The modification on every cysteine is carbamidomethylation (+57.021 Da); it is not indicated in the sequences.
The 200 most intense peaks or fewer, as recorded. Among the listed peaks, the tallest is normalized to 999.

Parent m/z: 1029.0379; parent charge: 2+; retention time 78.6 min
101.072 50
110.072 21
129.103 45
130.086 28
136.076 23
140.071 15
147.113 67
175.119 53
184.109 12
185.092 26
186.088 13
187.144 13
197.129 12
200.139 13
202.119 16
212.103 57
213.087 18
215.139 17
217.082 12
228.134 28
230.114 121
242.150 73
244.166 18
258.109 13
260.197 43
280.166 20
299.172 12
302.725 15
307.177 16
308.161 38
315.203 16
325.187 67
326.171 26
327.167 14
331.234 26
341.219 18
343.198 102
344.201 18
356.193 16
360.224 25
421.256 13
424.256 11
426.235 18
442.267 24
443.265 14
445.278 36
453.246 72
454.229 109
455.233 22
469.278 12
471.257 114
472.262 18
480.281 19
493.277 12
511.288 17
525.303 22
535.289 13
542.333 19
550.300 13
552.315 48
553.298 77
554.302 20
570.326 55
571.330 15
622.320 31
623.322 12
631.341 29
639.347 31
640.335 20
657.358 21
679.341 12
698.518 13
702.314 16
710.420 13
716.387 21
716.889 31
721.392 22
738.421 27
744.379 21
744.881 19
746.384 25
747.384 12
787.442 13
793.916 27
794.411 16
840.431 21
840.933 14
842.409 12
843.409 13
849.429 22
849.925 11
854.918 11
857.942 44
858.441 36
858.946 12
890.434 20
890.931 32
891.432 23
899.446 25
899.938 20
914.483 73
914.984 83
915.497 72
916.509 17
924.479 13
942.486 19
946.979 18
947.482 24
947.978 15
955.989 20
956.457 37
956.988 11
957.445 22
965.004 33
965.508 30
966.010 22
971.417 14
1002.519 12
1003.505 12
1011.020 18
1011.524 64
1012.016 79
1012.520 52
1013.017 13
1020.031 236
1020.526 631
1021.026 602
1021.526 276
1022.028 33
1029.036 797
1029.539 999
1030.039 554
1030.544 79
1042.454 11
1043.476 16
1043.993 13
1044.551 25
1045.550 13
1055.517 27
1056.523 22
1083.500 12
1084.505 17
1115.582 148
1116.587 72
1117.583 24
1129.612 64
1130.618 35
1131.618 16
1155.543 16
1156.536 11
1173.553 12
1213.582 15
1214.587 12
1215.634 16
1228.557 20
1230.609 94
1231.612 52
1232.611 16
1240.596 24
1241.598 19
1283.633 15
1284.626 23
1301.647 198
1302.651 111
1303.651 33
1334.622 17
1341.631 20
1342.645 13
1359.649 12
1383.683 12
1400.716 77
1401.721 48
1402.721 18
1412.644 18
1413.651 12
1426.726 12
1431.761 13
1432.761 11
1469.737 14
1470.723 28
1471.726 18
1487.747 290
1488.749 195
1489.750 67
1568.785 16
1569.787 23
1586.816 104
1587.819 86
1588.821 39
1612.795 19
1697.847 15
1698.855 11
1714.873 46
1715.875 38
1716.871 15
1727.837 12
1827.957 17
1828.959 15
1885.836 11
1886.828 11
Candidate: QTLQVSVADAEQRGENALK [0.99]
Modifications: none
Chemical formula: C85H145N27O32
Precursor mass error: +3.1 ppm
Protein match: Keratin, type II cytoskeletal 4 (KRT4, P19013)
Residues: 377-395
Stretches of unproven order: E11-Q12, G14-E15
Annotated peaks: y1 147.113 | y2 260.197 | y3 331.234 | y4 445.278 | y6 631.341 | y7 787.442 | y9 1044.551 | y10 1115.582 | y11 1230.609 | y12 1301.647 | y13 1400.716 | y14 1487.747 | y14^2+ 744.379 | y15 1586.816 | y15^2+ 793.916 | y16 1714.873 | y16^2+ 857.942 | y17 1827.957 | y17^2+ 914.483 | y18^2+ 965.004 | b2 230.114 | b3 343.198 | b4 471.257 | b5 570.326 | b6 657.358 | b9 942.486 | b13 1426.726 | b15 1612.795 | b17^2+ 899.446 | b18^2+ 955.989 | y1-H2O 129.103 | y1-NH3 130.086 | y11-NH3 1213.582 | y12-H2O 1283.633 | y12-NH3 1284.626 | y13-NH3 1383.683 | y14-H2O 1469.737 | y14-NH3 1470.723 | y15-NH3 1569.787 | y16-NH3 1697.847 | y16-NH3^2+ 849.429 | b2-H2O 212.103 | b2-NH3 213.087 | b3-H2O 325.187 | b3-NH3 326.171 | b4-H2O 453.246 | b4-NH3 454.229 | b5-H2O 552.315 | b5-NH3 553.298 | b6-H2O 639.347 | b6-NH3 640.335 | b7-H2O 738.421 | b9-H2O 924.479 | b16-H2O^2+ 854.918 | b17-H2O^2+ 890.434 | b17-NH3^2+ 890.931 | b18-H2O^2+ 946.979 | a1 101.072 | a2 202.119 | a3 315.203 | a4 443.265 | a5 542.333 | p-H2O^2+ 1020.031 | p-NH3^2+ 1020.526 | p^2+ 1029.036 | int(NA) 186.088 | int(TL-CO) 187.144 | int(TL-H2O) 197.129 | int(QV-CO) 200.139 | int(TL) 215.139 | int(QV) 228.134 | int(LQ) 242.150 | int(EQ) 258.109 | int(NAL) 299.172 | int(LQV) 341.219 | int(TLQV) 442.267 | b3 isotope 344.201 | b4-NH3 isotope 455.233 | b4 isotope 472.262 | b5-NH3 isotope 554.302 | b5 isotope 571.330 | y14^2+ isotope 744.881 | y15^2+ isotope 794.411 | y16-NH3^2+ isotope 849.925 | y16^2+ isotope 858.441 | y16^2+ 2nd isotope 858.946 | b17-NH3^2+ isotope 891.432 | y17^2+ isotope 914.984 | b18-H2O^2+ isotope 947.482 | b18-H2O^2+ 2nd isotope 947.978 | y18^2+ isotope 965.508 | y18^2+ 2nd isotope 966.010 | p-NH3^2+ isotope 1021.026 | p-NH3^2+ 2nd isotope 1021.526 | p-NH3^2+ 3rd isotope 1022.028 | p^2+ isotope 1029.539 | p^2+ 2nd isotope 1030.039 | p^2+ 3rd isotope 1030.544 | y9 isotope 1045.550 | y10 isotope 1116.587 | y10 2nd isotope 1117.583 | y11-NH3 isotope 1214.587 | y11 isotope 1231.612 | y11 2nd isotope 1232.611 | y12 isotope 1302.651 | y12 2nd isotope 1303.651 | y13 isotope 1401.721 | y13 2nd isotope 1402.721 | y14-NH3 isotope 1471.726 | y14 isotope 1488.749 | y14 2nd isotope 1489.750 | y15 isotope 1587.819 | y15 2nd isotope 1588.821 | y16-NH3 isotope 1698.855 | y16 isotope 1715.875 | y16 2nd isotope 1716.871 | y17 isotope 1828.959

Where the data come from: This sample is of Homo sapiens origin. Sample details: material: saliva; clinical group: healthy; fraction: 1. Fragmentation method: HCD.